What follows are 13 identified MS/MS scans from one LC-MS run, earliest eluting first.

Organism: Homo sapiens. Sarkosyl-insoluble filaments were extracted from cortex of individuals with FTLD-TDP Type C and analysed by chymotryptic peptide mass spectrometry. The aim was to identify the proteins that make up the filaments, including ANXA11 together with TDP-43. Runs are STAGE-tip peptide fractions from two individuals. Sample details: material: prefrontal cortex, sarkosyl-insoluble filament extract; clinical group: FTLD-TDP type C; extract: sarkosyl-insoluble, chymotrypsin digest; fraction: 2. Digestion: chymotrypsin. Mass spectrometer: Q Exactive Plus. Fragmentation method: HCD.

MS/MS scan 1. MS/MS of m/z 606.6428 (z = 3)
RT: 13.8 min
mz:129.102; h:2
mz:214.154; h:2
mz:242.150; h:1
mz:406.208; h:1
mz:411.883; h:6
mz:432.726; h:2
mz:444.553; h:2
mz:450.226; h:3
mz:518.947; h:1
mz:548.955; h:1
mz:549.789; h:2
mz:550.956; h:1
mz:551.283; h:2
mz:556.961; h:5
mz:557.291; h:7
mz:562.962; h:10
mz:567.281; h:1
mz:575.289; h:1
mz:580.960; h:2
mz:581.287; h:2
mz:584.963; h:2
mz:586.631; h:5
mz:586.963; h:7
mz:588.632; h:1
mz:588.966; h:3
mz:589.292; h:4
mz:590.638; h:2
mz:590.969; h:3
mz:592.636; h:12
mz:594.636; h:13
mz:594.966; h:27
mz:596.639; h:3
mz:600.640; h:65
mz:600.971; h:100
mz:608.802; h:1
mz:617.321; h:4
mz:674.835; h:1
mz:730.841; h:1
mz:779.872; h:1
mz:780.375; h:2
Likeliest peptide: QLVEDRGSGRSRGRGGM (prob. 90%)
Elemental formula: C70H124N30O25S | Matched intensity: 58% | Organism: Homo sapiens | Measured neutral mass: 1816.907 Da | Cleavage: one end was not made by the enzyme | Order not shown by the fragments: Q1-L2, V3-E4, R6-R10, S11-M17
Ion assignments: 617.32 y(12)++ | 674.84 y(13)++ | 242.15 b(2) | 549.79 b(10)++ | 608.80 y(12)-NH3++ | 730.84 y(14)-NH3++ | 779.87 y(15)-H2O++ | 780.38 y(15)-NH3++ | 567.28 b(5)-H2O | 214.15 a(2) | 600.64 p-H2O+++ | 600.97 p-NH3+++

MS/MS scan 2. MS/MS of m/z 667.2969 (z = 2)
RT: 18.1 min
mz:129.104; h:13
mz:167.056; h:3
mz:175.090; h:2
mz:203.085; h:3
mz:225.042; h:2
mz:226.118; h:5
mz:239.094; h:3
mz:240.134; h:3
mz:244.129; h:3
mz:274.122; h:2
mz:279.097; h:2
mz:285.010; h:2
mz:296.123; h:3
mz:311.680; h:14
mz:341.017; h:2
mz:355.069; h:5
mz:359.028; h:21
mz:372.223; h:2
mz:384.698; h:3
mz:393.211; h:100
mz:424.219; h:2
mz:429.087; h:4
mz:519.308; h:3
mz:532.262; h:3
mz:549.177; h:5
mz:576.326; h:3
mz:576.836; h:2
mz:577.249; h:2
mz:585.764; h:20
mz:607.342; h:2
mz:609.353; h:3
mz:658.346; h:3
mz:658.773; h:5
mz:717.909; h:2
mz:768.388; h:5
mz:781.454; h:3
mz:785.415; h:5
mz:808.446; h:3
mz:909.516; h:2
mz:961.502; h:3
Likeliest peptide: MAAC(+57.02)DPRHGRY (prob. 85%) / none of these (prob. 15%)
Elemental formula: C54H84N20O16S2 | Matched intensity: 47% | Measured neutral mass: 1332.579 Da | Cleavage: one end was not made by the enzyme | Order not shown by the fragments: M1-A2, C4-D5, P6-R7, H8-Y11
Ion assignments: 532.26 y(4) | 785.42 y(6) | 393.21 y(6)++ | 203.09 b(2) | 274.12 b(3) | 549.18 b(5) | 768.39 y(6)-NH3 | 384.70 y(6)-NH3++ | 175.09 a(2)

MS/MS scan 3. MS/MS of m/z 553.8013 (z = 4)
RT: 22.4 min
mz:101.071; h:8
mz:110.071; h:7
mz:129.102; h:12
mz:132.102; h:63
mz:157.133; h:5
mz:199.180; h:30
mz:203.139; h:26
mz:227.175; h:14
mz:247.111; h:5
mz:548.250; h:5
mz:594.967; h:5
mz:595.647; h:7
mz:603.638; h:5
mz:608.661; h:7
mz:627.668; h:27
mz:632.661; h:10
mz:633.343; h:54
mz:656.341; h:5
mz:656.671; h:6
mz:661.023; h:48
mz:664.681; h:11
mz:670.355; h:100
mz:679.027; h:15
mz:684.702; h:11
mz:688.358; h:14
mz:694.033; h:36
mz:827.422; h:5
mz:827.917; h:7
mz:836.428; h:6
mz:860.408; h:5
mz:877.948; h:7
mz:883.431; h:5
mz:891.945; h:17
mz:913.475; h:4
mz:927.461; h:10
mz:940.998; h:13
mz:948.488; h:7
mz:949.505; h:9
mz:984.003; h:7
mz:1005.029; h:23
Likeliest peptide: ILESNRKGPKQDRTAEGQAL as its M+1 isotope (prob. 90%)
Elemental formula: C92H159N31O32 | Matched intensity: 54% | Organism: Homo sapiens | Measured neutral mass: 2211.176 Da (M+1 peak) | Order not shown by the fragments: E3-E16
Ion assignments: 132.10 y(1) | 203.14 y(2) | 227.18 b(2) | 608.66 b(16)+++ | 941.00 b(17)++ | 627.67 b(17)+++ | 1005.03 b(18)++ | 670.36 b(18)+++ | 694.03 b(19)+++ | 984.00 y(18)-H2O++ | 199.18 a(2) | 101.07 immonium Q

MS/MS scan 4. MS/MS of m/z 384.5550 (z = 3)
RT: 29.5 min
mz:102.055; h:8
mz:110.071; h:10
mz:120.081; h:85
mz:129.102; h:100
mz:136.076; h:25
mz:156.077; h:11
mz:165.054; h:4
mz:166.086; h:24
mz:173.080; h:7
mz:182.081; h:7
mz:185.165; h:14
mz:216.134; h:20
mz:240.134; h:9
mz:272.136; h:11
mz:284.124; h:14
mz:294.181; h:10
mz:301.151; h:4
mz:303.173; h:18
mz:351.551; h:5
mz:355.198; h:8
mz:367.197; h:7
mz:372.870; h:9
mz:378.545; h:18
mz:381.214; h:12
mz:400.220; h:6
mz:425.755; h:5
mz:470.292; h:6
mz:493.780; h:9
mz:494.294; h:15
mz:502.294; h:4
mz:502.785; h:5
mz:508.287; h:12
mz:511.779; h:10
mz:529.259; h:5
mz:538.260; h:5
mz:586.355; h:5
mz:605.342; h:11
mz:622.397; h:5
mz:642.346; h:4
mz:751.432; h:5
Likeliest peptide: KGDVEKLSKF as its M+1 isotope (prob. 99%)
Elemental formula: C52H87N13O16 | Matched intensity: 41% | Organism: Homo sapiens | Measured neutral mass: 1150.643 Da (M+1 peak) | Order not shown by the fragments: G2-D3
Ion assignments: 166.09 y(1) | 294.18 y(2) | 381.21 y(3) | 494.29 y(4) | 622.40 y(5) | 751.43 y(6) | 425.76 y(7)++ | 511.78 y(9)++ | 301.15 b(3) | 400.22 b(4) | 529.26 b(5) | 284.12 b(3)-NH3 | 378.55 p-NH3+++ | 102.06 immonium E | 120.08 immonium F

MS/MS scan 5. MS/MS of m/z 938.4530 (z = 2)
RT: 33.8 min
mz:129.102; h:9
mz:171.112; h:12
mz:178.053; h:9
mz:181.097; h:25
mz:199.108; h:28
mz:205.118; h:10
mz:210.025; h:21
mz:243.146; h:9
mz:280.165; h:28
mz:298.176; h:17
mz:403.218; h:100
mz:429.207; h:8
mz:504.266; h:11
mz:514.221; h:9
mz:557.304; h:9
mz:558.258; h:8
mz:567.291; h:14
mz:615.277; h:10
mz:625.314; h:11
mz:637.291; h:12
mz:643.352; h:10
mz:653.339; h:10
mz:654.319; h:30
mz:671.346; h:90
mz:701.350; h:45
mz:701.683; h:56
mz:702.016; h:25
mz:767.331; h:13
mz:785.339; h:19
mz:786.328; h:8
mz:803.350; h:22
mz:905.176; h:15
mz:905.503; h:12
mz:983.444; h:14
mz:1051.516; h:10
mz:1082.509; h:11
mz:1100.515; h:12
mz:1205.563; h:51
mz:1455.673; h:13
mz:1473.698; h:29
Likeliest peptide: NKNSNIPGSSANTSTPTVS (prob. 90%)
Elemental formula: C75H126N24O32 | Matched intensity: 57% | Organism: Homo sapiens | Measured neutral mass: 1874.891 Da | Cleavage: one end was not made by the enzyme | Order not shown by the fragments: N1-K2, N3-N5, P7-S14, P16-T17, V18-S19
Ion assignments: 205.12 y(2) | 403.22 y(4) | 504.27 y(5) | 1205.56 y(13) | 243.15 b(2) | 558.26 b(5) | 671.35 b(6) | 1473.70 b(15) | 653.34 b(6)-H2O | 654.32 b(6)-NH3 | 1455.67 b(15)-H2O | 643.35 a(6) | 171.11 int TP-CO | 181.10 int TP-H2O | 199.11 int TP | 280.17 int PTV-H2O | 298.18 int PTV | 429.21 int NSNI

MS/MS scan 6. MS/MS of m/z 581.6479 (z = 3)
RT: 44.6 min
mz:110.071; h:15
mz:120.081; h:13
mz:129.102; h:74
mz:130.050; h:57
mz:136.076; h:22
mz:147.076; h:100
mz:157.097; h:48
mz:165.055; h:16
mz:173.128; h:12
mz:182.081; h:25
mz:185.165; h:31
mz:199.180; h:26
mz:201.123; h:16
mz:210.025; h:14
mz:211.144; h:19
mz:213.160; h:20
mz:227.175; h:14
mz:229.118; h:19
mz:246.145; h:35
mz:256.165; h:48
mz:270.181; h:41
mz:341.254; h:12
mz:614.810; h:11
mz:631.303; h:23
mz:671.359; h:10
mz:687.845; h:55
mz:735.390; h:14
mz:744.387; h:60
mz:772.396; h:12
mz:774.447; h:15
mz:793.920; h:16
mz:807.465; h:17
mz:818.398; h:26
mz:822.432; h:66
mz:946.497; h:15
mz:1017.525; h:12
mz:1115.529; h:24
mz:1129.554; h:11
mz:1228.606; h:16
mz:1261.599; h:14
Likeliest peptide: VGVILDEAKGKNDGTVQ (prob. 99%)
Elemental formula: C74H127N21O27 | Matched intensity: 77% | Organism: Homo sapiens | Measured neutral mass: 1741.922 Da | Cleavage: one end was not made by the enzyme | Order not shown by the fragments: D6-E7, G10-T15
Ion assignments: 147.08 y(1) | 246.15 y(2) | 818.40 y(8) | 946.50 y(9) | 1017.53 y(10) | 1261.60 y(12) | 631.30 y(12)++ | 687.85 y(13)++ | 744.39 y(14)++ | 793.92 y(15)++ | 822.43 y(16)++ | 157.10 b(2) | 256.17 b(3) | 130.05 y(1)-NH3 | 229.12 y(2)-NH3 | 1129.55 y(11)-NH3 | 129.10 a(2) | 173.13 int TV-CO | 185.17 int VI-CO | 199.18 int IL-CO | 201.12 int TV | 213.16 int VI | 227.18 int IL | 270.18 int GVI

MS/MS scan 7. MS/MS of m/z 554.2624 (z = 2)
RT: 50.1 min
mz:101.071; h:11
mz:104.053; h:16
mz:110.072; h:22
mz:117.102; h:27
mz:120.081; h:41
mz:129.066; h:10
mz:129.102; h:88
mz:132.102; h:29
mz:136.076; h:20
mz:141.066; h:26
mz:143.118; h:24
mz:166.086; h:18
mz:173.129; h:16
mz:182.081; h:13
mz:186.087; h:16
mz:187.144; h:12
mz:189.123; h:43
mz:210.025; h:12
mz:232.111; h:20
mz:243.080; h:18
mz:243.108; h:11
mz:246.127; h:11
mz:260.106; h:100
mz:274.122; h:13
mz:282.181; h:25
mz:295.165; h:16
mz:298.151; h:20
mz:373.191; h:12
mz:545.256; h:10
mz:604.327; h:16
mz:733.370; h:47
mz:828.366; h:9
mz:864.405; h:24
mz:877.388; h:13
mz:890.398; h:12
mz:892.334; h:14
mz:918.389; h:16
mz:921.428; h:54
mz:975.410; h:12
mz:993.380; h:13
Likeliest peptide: GGAGMERMGAGL as its M+1 isotope (prob. 90%)
Elemental formula: C43H75N15O15S2 | Matched intensity: 43% | Organism: Homo sapiens | Measured neutral mass: 1106.510 Da (M+1 peak) | Order not shown by the fragments: G1-A3, R7-A10
Ion assignments: 132.10 y(1) | 189.12 y(2) | 604.33 y(6) | 733.37 y(7) | 864.41 y(8) | 921.43 y(9) | 186.09 b(3) | 243.11 b(4) | 918.39 b(10) | 975.41 b(11) | 890.40 a(10) | 260.11 int AGM | 104.05 immonium M

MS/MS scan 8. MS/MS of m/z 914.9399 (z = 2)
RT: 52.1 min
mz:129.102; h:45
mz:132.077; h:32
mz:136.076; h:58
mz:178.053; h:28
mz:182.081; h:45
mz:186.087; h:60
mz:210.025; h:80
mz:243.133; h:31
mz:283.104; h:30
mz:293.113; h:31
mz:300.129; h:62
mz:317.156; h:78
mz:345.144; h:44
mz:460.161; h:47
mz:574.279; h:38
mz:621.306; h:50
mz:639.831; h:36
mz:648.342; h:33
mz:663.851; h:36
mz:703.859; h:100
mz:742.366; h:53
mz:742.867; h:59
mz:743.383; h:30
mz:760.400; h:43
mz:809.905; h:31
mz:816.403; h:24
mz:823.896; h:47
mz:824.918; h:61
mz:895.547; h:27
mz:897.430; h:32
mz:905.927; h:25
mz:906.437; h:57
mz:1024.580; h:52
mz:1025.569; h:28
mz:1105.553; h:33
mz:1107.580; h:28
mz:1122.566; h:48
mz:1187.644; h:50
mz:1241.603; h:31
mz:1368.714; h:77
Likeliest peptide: ANNC(+57.02)PALRKSEIEYY as its M+1 isotope (prob. 99%)
Elemental formula: C79H122N22O26S | Matched intensity: 43% | Organism: Homo sapiens | Measured neutral mass: 1827.865 Da (M+1 peak) | Order not shown by the fragments: A1-N2, P5-R8, K9-E11, I12-E13
Ion assignments: 182.08 y(1) | 345.14 y(2) | 1368.71 y(11) | 186.09 b(2) | 300.13 b(3) | 460.16 b(4) | 897.43 b(8) | 1241.60 b(11) | 621.31 b(11)++ | 742.37 b(13)++ | 823.90 b(14)++ | 283.10 b(3)-NH3 | 905.93 p-NH3++ | 136.08 immonium Y | 742.87 b(13)++ isotope | 906.44 p-NH3++ isotope

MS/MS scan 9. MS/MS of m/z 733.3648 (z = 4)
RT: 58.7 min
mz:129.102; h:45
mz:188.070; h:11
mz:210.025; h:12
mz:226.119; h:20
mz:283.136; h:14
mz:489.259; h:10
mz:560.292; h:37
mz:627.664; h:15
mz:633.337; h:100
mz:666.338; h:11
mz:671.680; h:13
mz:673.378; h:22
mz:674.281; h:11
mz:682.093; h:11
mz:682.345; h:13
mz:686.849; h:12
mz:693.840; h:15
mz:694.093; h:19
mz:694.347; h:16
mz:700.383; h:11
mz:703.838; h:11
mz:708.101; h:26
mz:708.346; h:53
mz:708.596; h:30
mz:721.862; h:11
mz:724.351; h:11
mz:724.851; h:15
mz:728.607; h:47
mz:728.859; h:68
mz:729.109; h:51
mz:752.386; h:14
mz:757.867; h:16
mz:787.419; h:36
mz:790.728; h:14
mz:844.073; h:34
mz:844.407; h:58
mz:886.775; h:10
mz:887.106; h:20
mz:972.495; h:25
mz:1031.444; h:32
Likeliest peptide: VGNKC(+57.02)DLEDERVVGKEQGQNLARQW as its M+2 isotope (prob. 90%) / VGNKC(+57.02)DLEDERVVGKEQ(+0.98)GQNLARQW as its M+1 isotope (prob. 5%)
Elemental formula: C122H198N40O42S | Matched intensity: 81% | Measured neutral mass: 2929.430 Da (M+2 peak) | Order not shown by the fragments: L7-E8, E10-V13, G14-Q17, G18-Q19, R23-W25
Ion assignments for the leading candidate: 489.26 y(3) | 560.29 y(4) | 673.38 y(5) | 787.42 y(6) | 972.50 y(8) | 633.34 y(16)+++ | 671.68 y(17)+++ | 752.39 y(19)+++ | 790.73 y(20)+++ | 844.07 y(21)+++ | 886.78 y(22)+++ | 693.84 y(23)++++ | 708.10 y(24)++++ | 1031.44 b(9) | 757.87 b(13)++ | 129.10 a(2) | 728.61 p-NH3++++ | 694.09 y(23)++++ isotope | 694.35 y(23)++++ 2nd isotope | 708.35 y(24)++++ isotope | 708.60 y(24)++++ 2nd isotope | 728.86 p-NH3++++ isotope | 729.11 p-NH3++++ 2nd isotope | 844.41 y(21)+++ isotope | 887.11 y(22)+++ isotope

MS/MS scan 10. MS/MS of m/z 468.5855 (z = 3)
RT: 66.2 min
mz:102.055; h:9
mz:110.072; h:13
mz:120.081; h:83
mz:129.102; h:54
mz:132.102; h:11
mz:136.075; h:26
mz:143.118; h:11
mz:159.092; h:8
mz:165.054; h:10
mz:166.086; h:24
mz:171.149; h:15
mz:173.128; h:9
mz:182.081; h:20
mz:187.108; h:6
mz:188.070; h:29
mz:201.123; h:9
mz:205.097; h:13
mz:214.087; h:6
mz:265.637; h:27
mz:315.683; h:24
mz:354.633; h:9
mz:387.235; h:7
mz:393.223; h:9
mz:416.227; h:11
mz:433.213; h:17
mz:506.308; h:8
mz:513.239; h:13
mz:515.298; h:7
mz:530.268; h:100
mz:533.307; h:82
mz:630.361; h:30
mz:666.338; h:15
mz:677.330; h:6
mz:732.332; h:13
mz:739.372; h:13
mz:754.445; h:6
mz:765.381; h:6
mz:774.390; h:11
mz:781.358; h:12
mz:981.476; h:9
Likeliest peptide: KSVAFPPFPSGRN (prob. 90%)
Elemental formula: C65H98N18O17 | Matched intensity: 51% | Organism: Homo sapiens | Measured neutral mass: 1402.735 Da | Cleavage: one end was not made by the enzyme | Order not shown by the fragments: K1-F5, S10-N13
Ion assignments: 433.21 y(4) | 530.27 y(5) | 265.64 y(5)++ | 677.33 y(6) | 774.39 y(7) | 533.31 b(5) | 630.36 b(6) | 315.68 b(6)++ | 513.24 y(5)-NH3 | 515.30 b(5)-H2O | 187.11 int SV | 120.08 immonium F

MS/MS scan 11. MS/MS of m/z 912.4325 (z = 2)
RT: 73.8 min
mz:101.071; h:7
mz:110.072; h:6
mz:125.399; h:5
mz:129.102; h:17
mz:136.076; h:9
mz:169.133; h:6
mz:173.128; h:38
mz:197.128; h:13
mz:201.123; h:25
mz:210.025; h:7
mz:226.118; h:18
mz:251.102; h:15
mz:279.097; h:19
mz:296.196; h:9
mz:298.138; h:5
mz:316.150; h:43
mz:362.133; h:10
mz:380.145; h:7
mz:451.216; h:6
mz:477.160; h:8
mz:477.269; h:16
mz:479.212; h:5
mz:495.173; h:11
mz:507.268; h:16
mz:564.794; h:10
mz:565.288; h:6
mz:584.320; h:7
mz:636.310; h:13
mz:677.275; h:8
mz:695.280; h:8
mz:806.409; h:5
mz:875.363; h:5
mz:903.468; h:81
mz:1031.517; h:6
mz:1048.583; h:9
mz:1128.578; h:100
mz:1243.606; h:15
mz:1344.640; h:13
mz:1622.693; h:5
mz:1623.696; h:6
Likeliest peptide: TVDYTDPQPGLEGGRAF as its M+1 isotope (prob. 99%)
Elemental formula: C80H119N21O28 | Matched intensity: 80% | Organism: Homo sapiens | Measured neutral mass: 1822.850 Da (M+1 peak) | Order not shown by the fragments: T1-V2, G10-L11, G13-F17
Ion assignments: 507.27 y(5) | 636.31 y(6) | 806.41 y(8) | 903.47 y(9) | 1031.52 y(10) | 1128.58 y(11) | 564.79 y(11)++ | 1243.61 y(12) | 1344.64 y(13) | 201.12 b(2) | 316.15 b(3) | 479.21 b(4) | 695.28 b(6) | 298.14 b(3)-H2O | 677.28 b(6)-H2O | 173.13 a(2) | 451.22 a(4) | 226.12 int PQ | 251.10 int DY-CO | 279.10 int DY | 362.13 int DYT-H2O | 380.15 int DYT | 495.17 int DYTD | 101.07 immonium Q | 136.08 immonium Y

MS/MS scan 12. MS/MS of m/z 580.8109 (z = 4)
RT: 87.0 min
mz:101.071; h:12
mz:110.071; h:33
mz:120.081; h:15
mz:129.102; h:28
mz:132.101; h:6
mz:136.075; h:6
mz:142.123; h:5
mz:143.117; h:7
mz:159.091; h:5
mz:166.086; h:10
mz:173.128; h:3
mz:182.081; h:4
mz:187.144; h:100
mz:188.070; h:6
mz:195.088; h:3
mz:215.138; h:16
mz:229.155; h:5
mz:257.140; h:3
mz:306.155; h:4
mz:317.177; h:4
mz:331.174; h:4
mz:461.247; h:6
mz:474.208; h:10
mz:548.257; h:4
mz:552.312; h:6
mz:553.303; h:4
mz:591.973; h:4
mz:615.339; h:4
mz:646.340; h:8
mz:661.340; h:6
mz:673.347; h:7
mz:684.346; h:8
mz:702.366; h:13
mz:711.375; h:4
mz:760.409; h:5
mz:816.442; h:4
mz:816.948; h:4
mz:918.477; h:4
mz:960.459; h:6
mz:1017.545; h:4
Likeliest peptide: TIPAHQNLVTGVKFEPIHGNF as its M+1 isotope (prob. 85%) / none of these (prob. 15%)
Elemental formula: C107H163N29O29 | Matched intensity: 66% | Organism: Homo sapiens | Measured neutral mass: 2319.214 Da (M+1 peak) | Order not shown by the fragments: T1-I2, P3-A4, H5-V9, T10-K13, F14-E15, P16-I17, H18-N20
Ion assignments: 166.09 y(1) | 474.21 y(4) | 684.35 y(6) | 960.46 y(8) | 673.35 y(12)++ | 646.34 y(17)+++ | 702.37 y(19)+++ | 215.14 b(2) | 187.14 a(2) | 195.09 int HG | 306.16 int PAH | 548.26 int PAHQN | 661.34 int PAHQNL | 101.07 immonium Q | 110.07 immonium H | 120.08 immonium F

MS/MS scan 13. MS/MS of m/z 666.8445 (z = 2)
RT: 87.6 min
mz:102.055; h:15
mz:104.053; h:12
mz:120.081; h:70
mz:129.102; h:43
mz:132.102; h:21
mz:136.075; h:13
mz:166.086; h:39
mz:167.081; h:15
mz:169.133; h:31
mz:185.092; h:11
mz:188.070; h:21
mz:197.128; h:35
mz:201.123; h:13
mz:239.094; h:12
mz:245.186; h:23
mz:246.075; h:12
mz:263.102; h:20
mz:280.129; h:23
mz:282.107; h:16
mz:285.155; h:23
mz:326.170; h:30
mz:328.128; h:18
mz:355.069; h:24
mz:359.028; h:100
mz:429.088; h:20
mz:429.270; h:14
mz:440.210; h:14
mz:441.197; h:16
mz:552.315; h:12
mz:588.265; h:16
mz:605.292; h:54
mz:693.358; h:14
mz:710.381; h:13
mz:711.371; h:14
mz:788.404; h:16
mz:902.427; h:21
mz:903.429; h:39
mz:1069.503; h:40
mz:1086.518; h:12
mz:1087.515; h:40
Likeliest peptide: IGNVASSVPVENF (prob. 90%)
Elemental formula: C59H93N15O20 | Matched intensity: 32% | Organism: Homo sapiens | Measured neutral mass: 1331.674 Da | Cleavage: one end was not made by the enzyme | Order not shown by the fragments: I1-N3, V4-V8, P9-E11
Ion assignments: 166.09 y(1) | 280.13 y(2) | 605.29 y(5) | 285.16 b(3) | 263.10 y(2)-NH3 | 588.27 y(5)-NH3 | 710.38 b(8)-H2O | 711.37 b(8)-NH3 | 326.17 int PVE | 102.06 immonium E | 120.08 immonium F